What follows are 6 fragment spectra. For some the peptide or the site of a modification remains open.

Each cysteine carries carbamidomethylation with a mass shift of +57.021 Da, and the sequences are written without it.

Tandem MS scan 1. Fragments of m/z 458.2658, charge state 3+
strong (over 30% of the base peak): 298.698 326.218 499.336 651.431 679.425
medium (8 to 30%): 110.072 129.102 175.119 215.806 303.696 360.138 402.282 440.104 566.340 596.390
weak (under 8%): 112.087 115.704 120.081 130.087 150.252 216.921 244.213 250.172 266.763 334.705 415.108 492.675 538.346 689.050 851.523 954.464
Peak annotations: -
Best hit: none found

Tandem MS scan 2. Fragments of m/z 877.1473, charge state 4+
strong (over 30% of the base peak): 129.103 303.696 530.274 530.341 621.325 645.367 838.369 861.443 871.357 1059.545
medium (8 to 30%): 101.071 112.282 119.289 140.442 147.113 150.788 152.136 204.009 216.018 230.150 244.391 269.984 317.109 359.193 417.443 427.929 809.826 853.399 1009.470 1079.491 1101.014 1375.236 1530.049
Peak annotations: -
Best hit: unassigned

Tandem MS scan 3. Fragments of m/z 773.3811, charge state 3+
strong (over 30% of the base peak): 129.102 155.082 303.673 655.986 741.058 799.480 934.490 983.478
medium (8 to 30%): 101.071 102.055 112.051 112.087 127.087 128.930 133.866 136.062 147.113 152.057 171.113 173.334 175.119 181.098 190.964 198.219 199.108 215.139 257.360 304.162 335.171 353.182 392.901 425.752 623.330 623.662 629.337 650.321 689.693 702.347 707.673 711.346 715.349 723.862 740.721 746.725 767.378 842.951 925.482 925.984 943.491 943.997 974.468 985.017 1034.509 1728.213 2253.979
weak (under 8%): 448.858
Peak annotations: -
Best hit: unknown

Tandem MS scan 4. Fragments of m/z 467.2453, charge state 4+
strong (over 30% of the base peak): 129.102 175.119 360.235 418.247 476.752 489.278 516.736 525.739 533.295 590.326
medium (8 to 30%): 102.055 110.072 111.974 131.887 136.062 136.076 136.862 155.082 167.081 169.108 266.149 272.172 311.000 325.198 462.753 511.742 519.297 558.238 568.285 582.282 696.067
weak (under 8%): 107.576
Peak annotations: -
Best hit: unidentified

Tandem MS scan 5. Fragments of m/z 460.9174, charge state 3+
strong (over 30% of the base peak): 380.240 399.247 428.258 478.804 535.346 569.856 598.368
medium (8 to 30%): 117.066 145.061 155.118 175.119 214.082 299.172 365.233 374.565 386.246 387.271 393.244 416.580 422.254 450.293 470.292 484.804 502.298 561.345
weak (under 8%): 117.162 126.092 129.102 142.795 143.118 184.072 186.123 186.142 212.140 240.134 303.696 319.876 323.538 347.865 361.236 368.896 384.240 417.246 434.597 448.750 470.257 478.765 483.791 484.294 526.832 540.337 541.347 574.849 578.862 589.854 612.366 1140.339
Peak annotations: {"175.119": "y1", "387.271": "y3", "502.298": "y4", "386.246": "y6 2+", "450.293": "y7 2+", "478.804": "y8 2+", "535.346": "y9 2+", "145.061": "b2", "484.294": "y4-H2O", "470.292": "y8-NH3 2+", "526.832": "y9-NH3 2+", "569.856": "y10-H3PO4 2+", "598.368": "y11-H3PO4 2+", "214.082": "b3-H3PO4", "448.750": "b9-H3PO4 2+", "117.066": "a2", "428.258": "p-H3PO4 3+", "186.123": "int. GK"}
Best hit: SGS[+79.9663]LGKIRDVLR
Confidence: 99%
Theoretical neutral mass: 1379.7286 Da | Precursor mass error: +1.3 ppm | Share of listed intensity explained: 60%

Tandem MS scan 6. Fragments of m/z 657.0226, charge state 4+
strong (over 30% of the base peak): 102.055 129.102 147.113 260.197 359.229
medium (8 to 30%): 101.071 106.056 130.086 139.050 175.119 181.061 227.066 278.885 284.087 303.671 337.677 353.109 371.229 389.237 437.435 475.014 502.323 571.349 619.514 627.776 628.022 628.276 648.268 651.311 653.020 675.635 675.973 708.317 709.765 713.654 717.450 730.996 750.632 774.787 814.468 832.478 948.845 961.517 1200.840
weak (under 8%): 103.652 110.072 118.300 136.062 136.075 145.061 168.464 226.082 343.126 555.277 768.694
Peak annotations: -
Best hit: unknown

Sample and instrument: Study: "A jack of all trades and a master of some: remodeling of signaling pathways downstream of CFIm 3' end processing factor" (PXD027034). The sample comes from Homo sapiens. Instrument = Q Exactive HF.